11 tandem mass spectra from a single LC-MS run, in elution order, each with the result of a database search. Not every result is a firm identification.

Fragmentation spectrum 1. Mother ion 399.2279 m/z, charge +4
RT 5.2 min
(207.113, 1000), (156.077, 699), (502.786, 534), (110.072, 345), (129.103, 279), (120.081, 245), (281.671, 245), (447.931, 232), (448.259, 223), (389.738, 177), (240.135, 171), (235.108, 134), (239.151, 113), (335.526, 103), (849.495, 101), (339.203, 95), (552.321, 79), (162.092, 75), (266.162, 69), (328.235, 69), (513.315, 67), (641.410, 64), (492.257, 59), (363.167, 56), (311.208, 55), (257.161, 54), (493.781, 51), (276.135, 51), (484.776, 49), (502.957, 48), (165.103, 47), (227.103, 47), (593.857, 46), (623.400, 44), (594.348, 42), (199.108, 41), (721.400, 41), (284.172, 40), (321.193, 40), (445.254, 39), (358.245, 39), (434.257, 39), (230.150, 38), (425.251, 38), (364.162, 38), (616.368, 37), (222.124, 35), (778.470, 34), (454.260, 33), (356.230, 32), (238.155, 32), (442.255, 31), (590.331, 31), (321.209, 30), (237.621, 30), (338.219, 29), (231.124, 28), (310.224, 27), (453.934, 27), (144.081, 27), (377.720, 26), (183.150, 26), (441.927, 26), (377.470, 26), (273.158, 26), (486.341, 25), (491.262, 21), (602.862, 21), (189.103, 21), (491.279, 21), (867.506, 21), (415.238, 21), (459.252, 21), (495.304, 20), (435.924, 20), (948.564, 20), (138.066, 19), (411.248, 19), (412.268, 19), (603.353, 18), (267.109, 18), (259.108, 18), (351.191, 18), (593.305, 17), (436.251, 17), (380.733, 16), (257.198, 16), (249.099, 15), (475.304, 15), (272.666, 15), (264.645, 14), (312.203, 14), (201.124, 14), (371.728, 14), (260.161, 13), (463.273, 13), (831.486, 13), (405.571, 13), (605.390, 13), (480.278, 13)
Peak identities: 156.077 [y1 +H]; 284.172 [y2 +K]; 412.268 [y3 +K]; 513.315 [y4 +T]; 257.161 [y4^2]; 641.410 [y5 +K]; 321.209 [y5^2]; 778.470 [y6 +H]; 389.738 [y6^2]; 260.161 [y6^3]; 454.260 [y7^2 +E]; 502.786 [y8^2 +P]; 335.526 [y8^3]; 552.321 [y9^2 +V]; 616.368 [y10^2 +K]; 411.248 [y10^3]; 453.934 [y11^3 +Q]; 502.957 [y12^3 +F]; 377.470 [y12^4]; 235.108 [b2 +SF]; 363.167 [b3 +Q]; 491.262 [b4 +K]; 590.331 [b5 +V]; 480.278 [b12^3]; 138.066 [y1-18]; 266.162 [y2-18]; 495.304 [y4-18]; 623.400 [y5-18]; 312.203 [y5-18^2]; 380.733 [y6-18^2]; 445.254 [y7-18^2]; 493.781 [y8-18^2]; 237.621 [b4-17^2]; 207.113 [a2]; 199.108 [internal-PE-28]; 227.103 [internal-PE]; 230.150 [internal-KT]; 249.099 [internal-EH-18]; 257.198 [internal-KK]; 267.109 [internal-EH]; 276.135 [internal-FQ]; 356.230 [internal-QKV]; 358.245 [internal-KTK]; 364.162 [internal-PEH]; 486.341 [internal-KTKK]; 492.257 [internal-PEHK]; 593.305 [internal-PEHKT]; 721.400 [internal-PEHKTK]; 110.072 [immonium H]; 120.081 [immonium F]; 377.720 [y12^4 isotope]
Best match: SFQKVPEHKTKKH
Est. probability: 99%
Monoisotopic mass: 1592.8787 Da
Intensity explained: 65%
Stretches of unproven order: none

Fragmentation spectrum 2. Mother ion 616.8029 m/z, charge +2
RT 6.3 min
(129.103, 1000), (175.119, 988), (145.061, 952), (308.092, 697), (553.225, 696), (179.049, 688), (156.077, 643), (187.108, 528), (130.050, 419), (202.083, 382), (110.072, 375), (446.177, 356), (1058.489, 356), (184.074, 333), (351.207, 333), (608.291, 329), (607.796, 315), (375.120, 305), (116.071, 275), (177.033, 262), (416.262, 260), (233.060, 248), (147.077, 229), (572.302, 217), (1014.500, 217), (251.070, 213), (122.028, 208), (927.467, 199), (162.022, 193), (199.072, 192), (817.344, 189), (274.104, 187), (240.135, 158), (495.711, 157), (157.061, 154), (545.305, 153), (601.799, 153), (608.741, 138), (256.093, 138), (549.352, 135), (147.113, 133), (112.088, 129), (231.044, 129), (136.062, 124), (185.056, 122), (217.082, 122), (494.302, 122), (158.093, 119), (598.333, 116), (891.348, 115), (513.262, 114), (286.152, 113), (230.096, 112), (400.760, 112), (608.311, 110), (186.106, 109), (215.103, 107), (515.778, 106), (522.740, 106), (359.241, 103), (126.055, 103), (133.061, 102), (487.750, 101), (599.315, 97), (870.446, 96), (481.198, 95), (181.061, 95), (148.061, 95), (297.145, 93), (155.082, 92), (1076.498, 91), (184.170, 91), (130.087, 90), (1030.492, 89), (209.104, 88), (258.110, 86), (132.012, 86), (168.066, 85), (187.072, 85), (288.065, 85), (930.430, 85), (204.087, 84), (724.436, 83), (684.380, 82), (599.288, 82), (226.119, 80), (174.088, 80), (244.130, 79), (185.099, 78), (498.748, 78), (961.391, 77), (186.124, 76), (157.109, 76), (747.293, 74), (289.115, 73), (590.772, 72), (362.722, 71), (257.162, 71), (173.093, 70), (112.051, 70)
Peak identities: 175.119 [y1 +R]; 416.262 [y3 +IQ]; 545.305 [y4 +E]; 351.207 [y5^2 +R]; 202.083 [b2 +SN]; 289.115 [b3 +S]; 817.344 [b8]; 930.430 [b9 +I]; 1058.489 [b10 +Q]; 157.109 [y1-18]; 158.093 [y1-17]; 286.152 [y2-17]; 684.380 [y5-17]; 870.446 [y7-17]; 927.467 [y8-17]; 1014.500 [y9-17]; 184.074 [b2-18]; 185.056 [b2-17]; 174.088 [a2]; 1030.492 [a10]; 607.796 [parent-18^2]; 608.291 [parent-17^2]; 112.088 [immonium R-17]
Best match: SNSGGEREIQR
Est. probability: 99%
Monoisotopic mass: 1231.5905 Da
Intensity explained: 26%
Stretches of unproven order: S1-N2, G4-E6

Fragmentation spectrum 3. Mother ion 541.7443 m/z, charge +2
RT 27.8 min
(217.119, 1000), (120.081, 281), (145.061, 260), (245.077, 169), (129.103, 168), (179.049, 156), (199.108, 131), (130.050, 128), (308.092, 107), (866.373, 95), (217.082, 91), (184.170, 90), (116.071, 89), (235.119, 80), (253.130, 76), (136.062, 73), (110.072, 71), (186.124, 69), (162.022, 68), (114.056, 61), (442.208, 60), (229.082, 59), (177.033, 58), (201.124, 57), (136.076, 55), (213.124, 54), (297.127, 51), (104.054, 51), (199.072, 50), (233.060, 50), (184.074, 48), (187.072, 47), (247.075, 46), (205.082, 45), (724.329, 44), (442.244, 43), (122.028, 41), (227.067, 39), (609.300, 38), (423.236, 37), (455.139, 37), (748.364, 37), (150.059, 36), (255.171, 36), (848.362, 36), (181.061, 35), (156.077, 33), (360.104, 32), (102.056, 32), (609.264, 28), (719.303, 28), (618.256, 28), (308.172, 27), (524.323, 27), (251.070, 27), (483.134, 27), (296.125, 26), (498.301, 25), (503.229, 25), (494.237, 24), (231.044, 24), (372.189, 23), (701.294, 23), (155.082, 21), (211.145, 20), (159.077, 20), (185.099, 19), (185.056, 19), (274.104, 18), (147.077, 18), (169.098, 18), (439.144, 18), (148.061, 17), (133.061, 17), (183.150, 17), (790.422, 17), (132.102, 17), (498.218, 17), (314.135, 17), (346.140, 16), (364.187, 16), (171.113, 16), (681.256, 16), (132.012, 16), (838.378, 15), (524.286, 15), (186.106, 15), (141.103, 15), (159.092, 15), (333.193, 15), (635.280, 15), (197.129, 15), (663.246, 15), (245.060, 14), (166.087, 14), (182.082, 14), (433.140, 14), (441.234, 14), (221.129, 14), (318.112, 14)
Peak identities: 217.119 [y2 +PT]; 364.187 [y3 +F]; 186.124 [b2 +GK]; 372.189 [b4 +GE]; 503.229 [b5 +M]; 618.256 [b6 +D]; 719.303 [b7 +T]; 866.373 [b8 +F]; 102.056 [y1-18]; 199.108 [y2-18]; 169.098 [b2-17]; 701.294 [b7-18]; 848.362 [b8-18]; 838.378 [a8]; 318.112 [internal-GEM]; 433.140 [internal-GEMD]; 104.054 [immonium M]; 120.081 [immonium F]
Best match: GKGEMDTFPT
Est. probability: 95%
Monoisotopic mass: 1081.4750 Da
Intensity explained: 34%
Stretches of unproven order: G1-K2, G3-E4, P9-T10

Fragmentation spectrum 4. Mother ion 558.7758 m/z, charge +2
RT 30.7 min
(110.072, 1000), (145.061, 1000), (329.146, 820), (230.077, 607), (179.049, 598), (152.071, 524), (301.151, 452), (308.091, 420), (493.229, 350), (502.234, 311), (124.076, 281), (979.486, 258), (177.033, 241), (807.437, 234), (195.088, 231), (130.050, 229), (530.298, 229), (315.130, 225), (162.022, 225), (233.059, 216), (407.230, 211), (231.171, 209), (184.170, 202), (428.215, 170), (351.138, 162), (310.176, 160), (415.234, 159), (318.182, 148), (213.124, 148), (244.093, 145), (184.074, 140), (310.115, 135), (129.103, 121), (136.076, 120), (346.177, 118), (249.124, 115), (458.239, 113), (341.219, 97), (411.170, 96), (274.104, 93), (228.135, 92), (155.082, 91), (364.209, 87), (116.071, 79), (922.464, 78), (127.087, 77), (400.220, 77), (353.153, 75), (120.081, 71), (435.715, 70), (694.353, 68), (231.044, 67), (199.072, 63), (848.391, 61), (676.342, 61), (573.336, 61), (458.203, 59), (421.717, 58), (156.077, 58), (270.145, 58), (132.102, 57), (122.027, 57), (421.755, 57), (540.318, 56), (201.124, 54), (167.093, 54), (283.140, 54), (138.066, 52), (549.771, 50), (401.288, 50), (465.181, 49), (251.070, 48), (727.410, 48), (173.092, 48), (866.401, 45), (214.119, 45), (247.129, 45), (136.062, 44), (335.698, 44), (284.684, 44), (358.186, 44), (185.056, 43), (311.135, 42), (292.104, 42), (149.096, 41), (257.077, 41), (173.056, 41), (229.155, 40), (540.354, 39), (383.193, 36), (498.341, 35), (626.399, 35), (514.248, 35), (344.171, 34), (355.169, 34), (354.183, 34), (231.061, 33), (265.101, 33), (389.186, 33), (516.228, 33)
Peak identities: 132.102 [y1 +I]; 247.129 [y2 +D]; 694.353 [y5 +RQY]; 807.437 [y6 +I]; 922.464 [y7 +D]; 979.486 [y8 +G]; 195.088 [b2 +HG]; 310.115 [b3 +D]; 354.183 [b6^2 +IRQ]; 435.715 [b7^2 +Y]; 493.229 [b8^2 +D]; 676.342 [y5-18]; 292.104 [b3-18]; 167.093 [a2]; 549.771 [parent-18^2]; 110.072 [immonium H]; 136.076 [immonium Y]
Best match: HGDIRQYDI
Est. probability: 98%
Monoisotopic mass: 1115.5360 Da
Intensity explained: 20%
Stretches of unproven order: R5-Q6

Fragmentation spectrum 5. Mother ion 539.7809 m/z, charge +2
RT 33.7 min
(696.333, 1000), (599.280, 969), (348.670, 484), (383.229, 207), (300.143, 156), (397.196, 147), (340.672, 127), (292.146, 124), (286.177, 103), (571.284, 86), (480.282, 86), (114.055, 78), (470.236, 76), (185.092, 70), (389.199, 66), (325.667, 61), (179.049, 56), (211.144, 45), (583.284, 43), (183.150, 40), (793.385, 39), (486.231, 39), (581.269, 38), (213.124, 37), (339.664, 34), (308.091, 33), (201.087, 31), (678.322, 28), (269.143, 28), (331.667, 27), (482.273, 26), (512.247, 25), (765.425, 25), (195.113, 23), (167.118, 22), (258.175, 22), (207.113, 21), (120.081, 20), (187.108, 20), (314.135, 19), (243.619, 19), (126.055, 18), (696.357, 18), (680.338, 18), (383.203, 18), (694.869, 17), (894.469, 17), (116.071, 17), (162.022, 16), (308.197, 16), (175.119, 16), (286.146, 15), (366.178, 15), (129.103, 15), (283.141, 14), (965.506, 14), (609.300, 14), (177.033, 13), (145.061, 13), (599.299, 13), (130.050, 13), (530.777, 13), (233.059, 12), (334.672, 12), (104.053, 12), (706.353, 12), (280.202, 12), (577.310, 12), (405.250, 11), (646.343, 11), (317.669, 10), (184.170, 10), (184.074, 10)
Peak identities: none
Best match: unidentified

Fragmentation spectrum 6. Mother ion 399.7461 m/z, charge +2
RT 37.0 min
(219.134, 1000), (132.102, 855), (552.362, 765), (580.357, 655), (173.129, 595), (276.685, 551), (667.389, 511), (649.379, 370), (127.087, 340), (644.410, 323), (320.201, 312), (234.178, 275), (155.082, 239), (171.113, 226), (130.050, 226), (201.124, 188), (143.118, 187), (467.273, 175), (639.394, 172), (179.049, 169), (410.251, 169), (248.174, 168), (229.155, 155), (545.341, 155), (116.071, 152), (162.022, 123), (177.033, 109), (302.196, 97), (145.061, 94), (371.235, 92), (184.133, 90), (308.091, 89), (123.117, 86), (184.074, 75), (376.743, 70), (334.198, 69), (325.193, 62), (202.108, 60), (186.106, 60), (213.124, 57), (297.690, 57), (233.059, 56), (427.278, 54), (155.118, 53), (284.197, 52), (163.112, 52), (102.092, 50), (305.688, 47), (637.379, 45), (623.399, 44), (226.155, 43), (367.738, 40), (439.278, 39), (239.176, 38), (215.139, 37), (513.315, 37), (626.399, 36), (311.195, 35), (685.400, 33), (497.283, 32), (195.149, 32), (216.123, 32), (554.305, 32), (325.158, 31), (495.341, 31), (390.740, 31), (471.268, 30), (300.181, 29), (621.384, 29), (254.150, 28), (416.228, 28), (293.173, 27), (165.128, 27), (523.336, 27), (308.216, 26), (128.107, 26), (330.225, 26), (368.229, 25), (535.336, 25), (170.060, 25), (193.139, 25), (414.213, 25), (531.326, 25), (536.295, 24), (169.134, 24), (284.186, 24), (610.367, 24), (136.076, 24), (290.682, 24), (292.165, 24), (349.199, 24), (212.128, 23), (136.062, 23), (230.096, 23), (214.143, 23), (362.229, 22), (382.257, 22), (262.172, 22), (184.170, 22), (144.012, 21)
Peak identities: 132.102 [y1 +I]; 219.134 [y2 +S]; 545.341 [y5 +RGI]; 644.410 [y6 +V]; 371.235 [y7^2 +P]; 155.082 [b2 +GP]; 254.150 [b3 +V]; 410.251 [b4 +R]; 467.273 [b5 +G]; 580.357 [b6 +I]; 290.682 [b6^2]; 667.389 [b7 +S]; 334.198 [b7^2]; 201.124 [y2-18]; 626.399 [y6-18]; 362.229 [y7-18^2]; 649.379 [b7-18]; 325.193 [b7-18^2]; 127.087 [a2]; 226.155 [a3]; 382.257 [a4]; 439.278 [a5]; 552.362 [a6]; 639.394 [a7]; 390.740 [parent-18^2]; 143.118 [internal-GI-28]; 171.113 [internal-GI]; 523.336 [internal-PVRGI]; 610.367 [internal-PVRGIS]
Best match: GPVRGISI
Est. probability: 95%
Monoisotopic mass: 797.4759 Da
Intensity explained: 57%
Stretches of unproven order: none

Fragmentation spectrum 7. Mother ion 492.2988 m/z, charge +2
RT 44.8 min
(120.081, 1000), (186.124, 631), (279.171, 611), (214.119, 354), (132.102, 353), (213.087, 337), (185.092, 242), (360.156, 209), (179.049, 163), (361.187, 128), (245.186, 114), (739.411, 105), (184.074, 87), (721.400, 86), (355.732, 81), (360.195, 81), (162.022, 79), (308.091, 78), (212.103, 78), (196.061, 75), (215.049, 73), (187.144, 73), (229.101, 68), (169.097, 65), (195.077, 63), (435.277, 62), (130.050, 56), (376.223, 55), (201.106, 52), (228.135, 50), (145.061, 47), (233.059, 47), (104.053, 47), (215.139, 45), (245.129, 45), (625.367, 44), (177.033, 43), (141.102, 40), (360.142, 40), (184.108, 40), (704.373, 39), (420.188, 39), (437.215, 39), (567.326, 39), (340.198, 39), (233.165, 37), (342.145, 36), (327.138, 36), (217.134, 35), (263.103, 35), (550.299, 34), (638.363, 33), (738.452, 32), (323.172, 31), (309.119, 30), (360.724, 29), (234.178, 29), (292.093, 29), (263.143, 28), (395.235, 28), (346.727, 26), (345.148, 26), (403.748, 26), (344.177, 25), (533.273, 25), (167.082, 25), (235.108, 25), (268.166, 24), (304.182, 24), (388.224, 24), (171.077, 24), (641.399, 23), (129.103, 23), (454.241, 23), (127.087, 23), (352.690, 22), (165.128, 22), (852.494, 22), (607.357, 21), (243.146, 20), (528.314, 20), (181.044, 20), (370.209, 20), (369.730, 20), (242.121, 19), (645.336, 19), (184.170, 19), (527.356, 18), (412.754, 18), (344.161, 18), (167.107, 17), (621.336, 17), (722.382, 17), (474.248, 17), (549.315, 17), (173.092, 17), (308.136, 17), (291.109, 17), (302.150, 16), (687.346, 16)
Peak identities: 132.102 [y1 +I]; 245.186 [y2 +I]; 435.277 [y8^2]; 212.103 [b2 +NP]; 454.241 [b4 +NK]; 567.326 [b5 +I]; 638.363 [b6 +A]; 739.411 [b7 +T]; 370.209 [b7^2]; 852.494 [b8 +I]; 195.077 [b2-17]; 308.136 [b3-18]; 309.119 [b3-17]; 437.215 [b4-17]; 549.315 [b5-18]; 550.299 [b5-17]; 621.336 [b6-17]; 721.400 [b7-18]; 722.382 [b7-17]; 184.108 [a2]
Best match: NPNKIATII
Est. probability: 98%
Monoisotopic mass: 982.5811 Da
Intensity explained: 16%
Stretches of unproven order: N3-K4

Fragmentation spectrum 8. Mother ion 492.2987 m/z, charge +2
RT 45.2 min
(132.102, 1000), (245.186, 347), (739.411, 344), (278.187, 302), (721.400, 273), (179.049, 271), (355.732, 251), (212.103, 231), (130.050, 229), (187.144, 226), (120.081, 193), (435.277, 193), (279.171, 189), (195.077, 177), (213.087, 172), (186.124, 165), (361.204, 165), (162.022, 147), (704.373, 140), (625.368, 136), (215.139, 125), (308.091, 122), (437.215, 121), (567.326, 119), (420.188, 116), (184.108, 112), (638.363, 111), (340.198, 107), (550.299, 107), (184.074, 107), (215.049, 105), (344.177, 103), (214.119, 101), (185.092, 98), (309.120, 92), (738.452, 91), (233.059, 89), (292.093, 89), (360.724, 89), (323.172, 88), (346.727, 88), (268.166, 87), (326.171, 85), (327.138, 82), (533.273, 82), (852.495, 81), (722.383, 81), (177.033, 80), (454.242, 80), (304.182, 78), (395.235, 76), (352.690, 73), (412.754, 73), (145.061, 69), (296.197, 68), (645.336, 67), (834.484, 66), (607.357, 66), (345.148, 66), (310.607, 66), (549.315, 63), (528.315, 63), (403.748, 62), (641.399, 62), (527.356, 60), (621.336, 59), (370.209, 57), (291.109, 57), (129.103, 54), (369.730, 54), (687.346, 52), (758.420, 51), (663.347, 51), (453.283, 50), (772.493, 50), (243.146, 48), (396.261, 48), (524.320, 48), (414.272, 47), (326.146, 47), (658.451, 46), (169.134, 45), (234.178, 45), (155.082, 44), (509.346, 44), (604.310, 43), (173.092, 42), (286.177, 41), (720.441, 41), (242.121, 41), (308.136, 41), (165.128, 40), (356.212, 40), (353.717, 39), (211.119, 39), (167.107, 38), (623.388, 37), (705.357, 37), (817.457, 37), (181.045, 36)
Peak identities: 132.102 [y1 +I]; 245.186 [y2 +I]; 658.451 [y6]; 772.493 [y7 +N]; 435.277 [y8^2 +P]; 212.103 [b2 +NP]; 326.146 [b3 +N]; 454.242 [b4 +K]; 567.326 [b5 +I]; 638.363 [b6 +A]; 739.411 [b7 +T]; 370.209 [b7^2]; 852.495 [b8 +I]; 195.077 [b2-17]; 308.136 [b3-18]; 309.120 [b3-17]; 437.215 [b4-17]; 549.315 [b5-18]; 550.299 [b5-17]; 621.336 [b6-17]; 721.400 [b7-18]; 722.383 [b7-17]; 361.204 [b7-18^2]; 834.484 [b8-18]; 184.108 [a2]; 268.166 [internal-IAT-18]; 286.177 [internal-IAT]; 340.198 [internal-PNK]; 414.272 [internal-KIAT]; 453.283 [internal-PNKI]; 524.320 [internal-PNKIA]; 625.368 [internal-PNKIAT]
Best match: NPNKIATII
Est. probability: 99%
Monoisotopic mass: 982.5811 Da
Intensity explained: 43%
Stretches of unproven order: none

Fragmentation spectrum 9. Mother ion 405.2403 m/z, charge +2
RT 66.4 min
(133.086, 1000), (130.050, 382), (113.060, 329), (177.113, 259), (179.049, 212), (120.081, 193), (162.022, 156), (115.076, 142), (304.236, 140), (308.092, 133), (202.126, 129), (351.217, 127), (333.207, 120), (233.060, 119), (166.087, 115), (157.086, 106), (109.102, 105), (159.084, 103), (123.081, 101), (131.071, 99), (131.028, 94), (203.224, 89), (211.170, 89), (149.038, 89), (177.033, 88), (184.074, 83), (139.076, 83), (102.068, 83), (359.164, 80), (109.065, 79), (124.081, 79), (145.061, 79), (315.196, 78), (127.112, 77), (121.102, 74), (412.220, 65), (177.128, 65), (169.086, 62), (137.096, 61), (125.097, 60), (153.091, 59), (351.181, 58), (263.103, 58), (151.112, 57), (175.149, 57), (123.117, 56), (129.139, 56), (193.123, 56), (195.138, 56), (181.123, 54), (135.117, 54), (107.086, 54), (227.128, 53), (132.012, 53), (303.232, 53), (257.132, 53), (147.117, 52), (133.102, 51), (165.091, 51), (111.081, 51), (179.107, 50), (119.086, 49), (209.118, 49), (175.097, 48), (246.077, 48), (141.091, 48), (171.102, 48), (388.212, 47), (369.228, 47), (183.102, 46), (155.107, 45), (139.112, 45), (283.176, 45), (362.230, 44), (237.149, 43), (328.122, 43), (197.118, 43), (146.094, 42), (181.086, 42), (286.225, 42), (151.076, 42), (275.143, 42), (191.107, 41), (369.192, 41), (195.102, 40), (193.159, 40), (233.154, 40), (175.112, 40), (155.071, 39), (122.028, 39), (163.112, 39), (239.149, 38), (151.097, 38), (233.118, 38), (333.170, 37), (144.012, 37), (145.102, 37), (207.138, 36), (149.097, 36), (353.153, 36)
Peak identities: none
Best match: not identified

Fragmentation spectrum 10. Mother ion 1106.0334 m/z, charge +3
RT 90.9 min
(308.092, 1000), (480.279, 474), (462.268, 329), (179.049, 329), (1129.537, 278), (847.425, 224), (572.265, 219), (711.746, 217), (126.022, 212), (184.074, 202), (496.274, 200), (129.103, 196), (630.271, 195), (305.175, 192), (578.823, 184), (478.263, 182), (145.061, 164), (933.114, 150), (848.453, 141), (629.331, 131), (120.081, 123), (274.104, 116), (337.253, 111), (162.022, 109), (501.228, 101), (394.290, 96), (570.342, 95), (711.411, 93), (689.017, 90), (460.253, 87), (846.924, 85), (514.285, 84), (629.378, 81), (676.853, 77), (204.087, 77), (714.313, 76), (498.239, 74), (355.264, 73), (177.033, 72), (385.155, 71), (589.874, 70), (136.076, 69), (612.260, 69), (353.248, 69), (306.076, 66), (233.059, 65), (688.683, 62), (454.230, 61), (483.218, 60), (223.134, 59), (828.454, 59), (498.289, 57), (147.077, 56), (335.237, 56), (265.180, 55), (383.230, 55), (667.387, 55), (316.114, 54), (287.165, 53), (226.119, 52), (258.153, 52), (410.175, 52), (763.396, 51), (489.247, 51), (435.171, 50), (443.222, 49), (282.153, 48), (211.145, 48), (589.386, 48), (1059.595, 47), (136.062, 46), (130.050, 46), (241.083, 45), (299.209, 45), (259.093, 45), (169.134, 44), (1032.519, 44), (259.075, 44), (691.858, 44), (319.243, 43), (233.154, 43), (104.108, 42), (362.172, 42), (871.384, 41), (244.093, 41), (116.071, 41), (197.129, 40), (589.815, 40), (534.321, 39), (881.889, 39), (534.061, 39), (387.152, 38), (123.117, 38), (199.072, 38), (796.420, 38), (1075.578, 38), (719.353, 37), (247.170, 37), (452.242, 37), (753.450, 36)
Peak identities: none
Best match: unassigned

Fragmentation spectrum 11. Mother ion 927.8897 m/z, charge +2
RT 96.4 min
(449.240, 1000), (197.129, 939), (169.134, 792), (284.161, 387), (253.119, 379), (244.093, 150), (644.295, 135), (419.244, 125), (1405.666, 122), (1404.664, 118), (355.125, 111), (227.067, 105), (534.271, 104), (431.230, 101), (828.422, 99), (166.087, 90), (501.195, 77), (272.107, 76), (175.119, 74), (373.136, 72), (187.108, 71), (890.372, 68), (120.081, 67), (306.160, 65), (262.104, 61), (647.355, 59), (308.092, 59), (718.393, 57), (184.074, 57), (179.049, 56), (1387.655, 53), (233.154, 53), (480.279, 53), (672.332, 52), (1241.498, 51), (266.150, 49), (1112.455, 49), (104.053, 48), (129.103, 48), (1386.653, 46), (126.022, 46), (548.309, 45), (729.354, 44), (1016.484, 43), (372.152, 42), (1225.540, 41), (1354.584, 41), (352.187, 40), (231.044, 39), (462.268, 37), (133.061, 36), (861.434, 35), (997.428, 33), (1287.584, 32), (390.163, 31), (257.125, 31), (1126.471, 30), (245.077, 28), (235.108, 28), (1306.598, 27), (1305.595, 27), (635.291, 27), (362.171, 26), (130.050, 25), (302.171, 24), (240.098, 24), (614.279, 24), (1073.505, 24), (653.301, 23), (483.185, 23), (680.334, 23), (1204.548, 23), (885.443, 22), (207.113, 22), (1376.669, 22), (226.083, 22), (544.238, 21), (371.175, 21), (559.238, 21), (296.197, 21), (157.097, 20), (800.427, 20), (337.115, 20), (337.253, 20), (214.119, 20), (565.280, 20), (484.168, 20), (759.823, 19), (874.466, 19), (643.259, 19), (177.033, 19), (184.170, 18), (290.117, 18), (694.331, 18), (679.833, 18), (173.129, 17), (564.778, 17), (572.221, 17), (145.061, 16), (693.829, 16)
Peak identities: none
Best match: unassigned
Some peaks fit a peptide that may have been co-isolated: VGGTNDKGVGMGMTVPVSF (2+, m/z 926.95): 157.097 [b2]; 166.087 [y1]; 214.119 [b3]; 253.119 [y2]; 352.187 [y3]; 449.240 [y4]; 544.238 [b6]; 548.309 [y5]; 672.332 [b7]; 729.354 [b8]; 828.422 [b9]; 885.443 [b10]; 1016.484 [b11]; 1073.505 [b12]; 1204.548 [b13]; 1305.595 [b14]; 1404.664 [b15]

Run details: The sample was taken from Mus musculus. Recorded for this sample: material: liver; strain: C57BL/KS; genotype: Lepr db/+; health: lean control; time: age 15 weeks. Data were acquired on peptides that had not been treated with a protease. The method of fragmentation was HCD.